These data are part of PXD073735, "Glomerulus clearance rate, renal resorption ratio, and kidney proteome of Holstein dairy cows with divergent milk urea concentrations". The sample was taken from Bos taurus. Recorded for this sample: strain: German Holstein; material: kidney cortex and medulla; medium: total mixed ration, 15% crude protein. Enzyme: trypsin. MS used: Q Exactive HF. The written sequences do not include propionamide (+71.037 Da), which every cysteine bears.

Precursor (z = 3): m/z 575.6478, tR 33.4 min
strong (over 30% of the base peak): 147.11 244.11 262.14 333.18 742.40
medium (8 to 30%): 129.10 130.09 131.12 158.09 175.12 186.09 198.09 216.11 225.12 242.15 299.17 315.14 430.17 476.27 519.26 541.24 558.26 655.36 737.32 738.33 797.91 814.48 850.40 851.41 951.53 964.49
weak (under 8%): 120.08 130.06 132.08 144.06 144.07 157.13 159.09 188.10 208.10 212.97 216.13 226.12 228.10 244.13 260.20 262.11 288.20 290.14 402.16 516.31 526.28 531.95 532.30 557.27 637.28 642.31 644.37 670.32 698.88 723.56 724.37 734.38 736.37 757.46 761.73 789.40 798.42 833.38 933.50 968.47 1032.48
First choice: LQSSASSIHGLQQQLK
Estimated confidence: 99%
Mods: none | Monoisotopic mass: 1723.9217 Da | Matched intensity: 30% | Bonds covered: 10 of 15 | Source protein: UEV and lactate/malate dehyrogenase domains (UEVLD, A0A3Q1MK61) | Residues: 464-479 | Protein's organism: Bos taurus
Peak assignments: 129.10 is y1-H2O, 130.09 is y1-NH3, 147.11 is y1, 225.12 is b2-NH3, 242.15 is b2, 260.20 is y2, 299.17 is GLQ internal, 476.27 is y8++, 516.31 is y4, 644.37 is y5, 655.36 is y12++, 698.88 is y13++, 724.37 is b14-H2O++, 742.40 is y14++, 757.46 is y6, 797.91 is y15-NH3++, 814.48 is y7, 951.53 is y8, 968.47 is b10